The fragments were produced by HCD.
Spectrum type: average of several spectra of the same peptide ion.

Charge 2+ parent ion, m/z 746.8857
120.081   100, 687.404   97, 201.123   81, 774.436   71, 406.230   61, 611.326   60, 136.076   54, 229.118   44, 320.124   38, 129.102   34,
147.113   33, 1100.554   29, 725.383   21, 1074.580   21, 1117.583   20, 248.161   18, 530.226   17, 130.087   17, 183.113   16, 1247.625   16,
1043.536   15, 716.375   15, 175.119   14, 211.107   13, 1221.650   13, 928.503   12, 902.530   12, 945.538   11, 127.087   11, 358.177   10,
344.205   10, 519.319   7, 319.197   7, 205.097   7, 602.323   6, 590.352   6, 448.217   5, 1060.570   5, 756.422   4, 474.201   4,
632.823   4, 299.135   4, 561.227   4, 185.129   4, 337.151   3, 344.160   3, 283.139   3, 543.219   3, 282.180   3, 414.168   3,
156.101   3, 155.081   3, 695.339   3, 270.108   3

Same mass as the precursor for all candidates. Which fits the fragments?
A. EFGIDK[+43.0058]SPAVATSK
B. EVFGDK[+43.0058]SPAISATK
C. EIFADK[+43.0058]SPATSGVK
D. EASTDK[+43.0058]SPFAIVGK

Which one? B, EVFGDK[+43.0058]SPAISATK. b and y ions matched in the spectrum: 2 for A, 14 for B, 2 for C and 1 for D.

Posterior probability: 99%
Matched peaks: 147.113 y1, 248.161 y2, 319.197 y3, 406.230 y4, 519.319 y5, 590.352 y6, 687.404 y7, 344.205 y7^2+, 774.436 y8, 945.538 y9, 1060.570 y10, 1117.583 y11, 632.823 y12^2+, 229.118 b2, 129.102 y1-18, 130.087 y1-17, 756.422 y8-18, 928.503 y9-17, 1043.536 y10-17, 1100.554 y11-17, 1247.625 y12-17, 211.107 b2-18, 358.177 b3-18, 530.226 b5-18, 201.123 a2, 185.129 int. AI, 205.097 int. FG, 282.180 int. PAI, 320.124 int. FGD, 344.160 int. GDK[+43.0058], 120.081 Imm-F